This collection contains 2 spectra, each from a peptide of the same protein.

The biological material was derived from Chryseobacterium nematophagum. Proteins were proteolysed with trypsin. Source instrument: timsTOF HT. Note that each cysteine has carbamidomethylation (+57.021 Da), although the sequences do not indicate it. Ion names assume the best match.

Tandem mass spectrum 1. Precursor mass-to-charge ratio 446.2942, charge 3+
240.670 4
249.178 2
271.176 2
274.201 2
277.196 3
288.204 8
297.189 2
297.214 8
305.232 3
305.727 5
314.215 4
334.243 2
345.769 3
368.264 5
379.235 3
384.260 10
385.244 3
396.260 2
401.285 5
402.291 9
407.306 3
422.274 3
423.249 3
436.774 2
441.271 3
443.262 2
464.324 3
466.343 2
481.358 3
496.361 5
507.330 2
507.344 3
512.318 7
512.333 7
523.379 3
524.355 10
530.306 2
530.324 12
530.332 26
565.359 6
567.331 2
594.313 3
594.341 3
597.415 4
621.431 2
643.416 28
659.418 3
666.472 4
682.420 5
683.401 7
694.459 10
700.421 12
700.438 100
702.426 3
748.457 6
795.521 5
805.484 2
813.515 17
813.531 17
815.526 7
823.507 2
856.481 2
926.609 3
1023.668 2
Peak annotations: y2-17 271.176, y2 288.204, b3-17 297.189, b3 314.215, y3-17 384.260, internal GKPI 396.260, y3 401.285, a5 496.361, b5-17 507.330, y4-18 512.318, y9(2+) 512.333, b5 524.355, y4 530.332, y5 643.416, a7 666.472, y6-18 682.420, y6-17 683.401, b7 694.459, y6 700.438, y7-18 795.521, y7 813.515, y8 926.609, y9 1023.668
Peptide: KGKPILGLEIIR
Estimated confidence: very high, 99%

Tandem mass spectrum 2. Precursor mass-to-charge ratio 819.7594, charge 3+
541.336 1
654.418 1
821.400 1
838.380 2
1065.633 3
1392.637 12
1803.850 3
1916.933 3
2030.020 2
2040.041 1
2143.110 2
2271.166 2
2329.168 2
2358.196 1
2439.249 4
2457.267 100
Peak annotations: b5 541.336, b6 654.418, y6 821.400, y14(2+) 838.380, b10 1065.633, y11 1392.637, y15 1803.850, y16 1916.933, y17 2030.020, b18 2040.041, y18 2143.110, y19 2271.166, y20 2358.196, p 2457.267
Peptide: VSQLLIKPADPNCTVCKDDRK
Estimated confidence: very high, 99%

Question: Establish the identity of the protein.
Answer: DUF2147 domain-containing protein (D1631_06540, A0A3M7L9J9).

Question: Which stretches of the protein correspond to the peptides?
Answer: VSQLLIKPADPNCTVCKDDRK (53-73), KGKPILGLEIIR (73-84).

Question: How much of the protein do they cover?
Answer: The peptides cover 32 of the 139 residues, i.e. 23%.